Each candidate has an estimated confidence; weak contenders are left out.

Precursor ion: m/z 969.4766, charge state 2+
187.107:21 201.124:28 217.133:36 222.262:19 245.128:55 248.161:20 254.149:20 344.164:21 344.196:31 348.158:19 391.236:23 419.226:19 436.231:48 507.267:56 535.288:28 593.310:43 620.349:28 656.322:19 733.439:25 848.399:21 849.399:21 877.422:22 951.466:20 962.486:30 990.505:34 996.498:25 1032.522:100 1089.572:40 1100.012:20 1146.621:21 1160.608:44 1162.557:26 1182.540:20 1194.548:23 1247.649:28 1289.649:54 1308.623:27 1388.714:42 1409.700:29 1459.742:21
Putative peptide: FAEMAVEAVINVMDKDR (prob. 99%)
Molecular formula: C83H136N22O27S2
Monoisotopic mass: 1936.9387 Da
Precursor error: -0.0 ppm
Explained intensity: 23%
Cleavages seen: 8 of 16
Source protein: T-complex protein 1 subunit epsilon (CCT5, P40413)
Neutral mass: 1936.939 Da
Residues the ladder does not order: F1-E3, N11-R17
Marked peaks: 348.158 b3+, 877.422 y7+, 990.505 y8+, 1089.572 y9+, 1160.608 y10+, 1289.649 y11+, 1388.714 y12+, 1459.742 y13+

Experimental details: Organism: Saccharomyces cerevisiae. enzyme=trypsin. Measurements were performed with Orbitrap Fusion Lumos as the instrument. Charge deconvolution was applied to those fragments whose charge was readable.